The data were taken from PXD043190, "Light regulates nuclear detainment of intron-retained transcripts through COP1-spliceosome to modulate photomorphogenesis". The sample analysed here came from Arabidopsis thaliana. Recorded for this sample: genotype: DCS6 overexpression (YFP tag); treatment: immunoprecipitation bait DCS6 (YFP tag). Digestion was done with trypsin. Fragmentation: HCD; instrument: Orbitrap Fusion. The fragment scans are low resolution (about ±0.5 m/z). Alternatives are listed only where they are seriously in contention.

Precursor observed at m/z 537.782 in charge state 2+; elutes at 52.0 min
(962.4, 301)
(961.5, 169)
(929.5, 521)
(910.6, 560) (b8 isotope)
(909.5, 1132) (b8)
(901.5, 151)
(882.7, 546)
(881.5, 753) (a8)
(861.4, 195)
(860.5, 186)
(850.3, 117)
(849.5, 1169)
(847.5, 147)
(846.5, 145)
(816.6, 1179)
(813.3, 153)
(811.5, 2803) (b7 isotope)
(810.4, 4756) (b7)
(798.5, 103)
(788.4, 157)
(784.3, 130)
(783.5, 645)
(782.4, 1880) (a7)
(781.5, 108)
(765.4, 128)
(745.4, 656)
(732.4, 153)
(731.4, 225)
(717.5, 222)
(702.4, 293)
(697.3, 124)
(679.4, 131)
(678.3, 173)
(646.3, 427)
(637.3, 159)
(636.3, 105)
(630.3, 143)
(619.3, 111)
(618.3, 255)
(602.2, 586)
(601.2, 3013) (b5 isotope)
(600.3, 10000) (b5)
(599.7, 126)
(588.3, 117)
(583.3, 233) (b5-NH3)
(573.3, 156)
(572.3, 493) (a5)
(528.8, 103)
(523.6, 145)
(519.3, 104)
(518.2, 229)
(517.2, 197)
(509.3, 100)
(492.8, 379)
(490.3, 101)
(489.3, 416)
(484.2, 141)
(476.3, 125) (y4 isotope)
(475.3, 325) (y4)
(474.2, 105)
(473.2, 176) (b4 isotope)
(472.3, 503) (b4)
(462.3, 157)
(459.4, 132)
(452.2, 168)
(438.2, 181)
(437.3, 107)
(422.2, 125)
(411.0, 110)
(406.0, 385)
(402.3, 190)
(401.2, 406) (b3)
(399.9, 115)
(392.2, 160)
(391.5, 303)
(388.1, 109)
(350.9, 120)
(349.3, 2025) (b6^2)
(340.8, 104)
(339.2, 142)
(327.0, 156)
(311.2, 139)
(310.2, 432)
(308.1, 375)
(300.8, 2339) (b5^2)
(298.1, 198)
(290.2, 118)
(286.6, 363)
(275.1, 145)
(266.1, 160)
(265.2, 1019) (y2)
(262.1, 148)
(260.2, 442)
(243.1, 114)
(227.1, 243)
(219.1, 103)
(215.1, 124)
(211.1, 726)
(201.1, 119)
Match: REDAQPLVF
How sure: 0.98
PTMs: none; Formula: C48H75N13O15; Monoisotopic mass: 1073.5506 Da; Matched intensity: 63%; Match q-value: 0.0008; Observed mass: 1073.549 Da